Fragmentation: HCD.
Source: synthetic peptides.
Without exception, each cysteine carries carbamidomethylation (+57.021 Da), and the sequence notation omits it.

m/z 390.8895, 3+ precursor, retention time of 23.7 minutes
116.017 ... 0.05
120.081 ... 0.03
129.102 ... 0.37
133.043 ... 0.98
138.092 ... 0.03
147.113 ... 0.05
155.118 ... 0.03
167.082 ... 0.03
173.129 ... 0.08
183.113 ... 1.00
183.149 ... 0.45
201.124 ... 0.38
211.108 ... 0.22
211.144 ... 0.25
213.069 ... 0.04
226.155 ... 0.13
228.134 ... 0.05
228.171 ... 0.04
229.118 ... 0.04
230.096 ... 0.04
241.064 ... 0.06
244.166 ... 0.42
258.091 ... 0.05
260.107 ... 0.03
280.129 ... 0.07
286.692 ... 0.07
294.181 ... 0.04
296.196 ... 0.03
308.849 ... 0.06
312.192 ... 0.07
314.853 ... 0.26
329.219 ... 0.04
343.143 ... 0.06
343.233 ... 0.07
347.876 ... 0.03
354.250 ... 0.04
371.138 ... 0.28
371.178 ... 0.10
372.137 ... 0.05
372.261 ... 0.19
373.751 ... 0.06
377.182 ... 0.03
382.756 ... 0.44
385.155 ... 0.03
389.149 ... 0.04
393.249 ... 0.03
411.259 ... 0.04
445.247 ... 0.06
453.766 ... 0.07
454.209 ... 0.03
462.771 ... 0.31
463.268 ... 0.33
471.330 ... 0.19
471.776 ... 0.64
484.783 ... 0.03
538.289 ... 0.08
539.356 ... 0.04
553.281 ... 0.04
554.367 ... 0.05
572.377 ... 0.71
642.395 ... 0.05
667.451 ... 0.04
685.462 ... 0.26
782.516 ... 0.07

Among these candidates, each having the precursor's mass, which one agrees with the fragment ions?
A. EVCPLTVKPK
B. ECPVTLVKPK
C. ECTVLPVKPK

The answer is A, EVCPLTVKPK. Matches among the b and y ions: 12 for A, 6 for B and 4 for C.

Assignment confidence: confident, 99%
Peaks accounted for: y1 147.11 | y2 244.17 | y3 372.26 | y4 471.33 | y5 572.38 | y5²⁺ 286.69 | y6 685.46 | y6²⁺ 343.23 | y7 782.52 | y8²⁺ 471.78 | y8³⁺ 314.85 | y9³⁺ 347.88 | b2 229.12 | b3 389.15 | y1-H2O 129.10 | y2-H2O 226.16 | y3-H2O 354.25 | y5-H2O 554.37 | y6-H2O 667.45 | y7-H2O²⁺ 382.76 | y8-H2O²⁺ 462.77 | y8-NH3²⁺ 463.27 | b2-H2O 211.11 | b3-H2O 371.14 | a2 201.12 | internal PL-CO 183.15 | internal PL 211.14 | internal VK 228.17 | internal CP-CO 230.10 | internal CP 258.09 | internal VC 260.11 | internal PLT-H2O 294.18 | internal PLT 312.19 | internal TVK 329.22 | internal CPL 371.18 | internal PLTV 411.26 | internal PLTVK 539.36 | imm(C(cam)) 133.04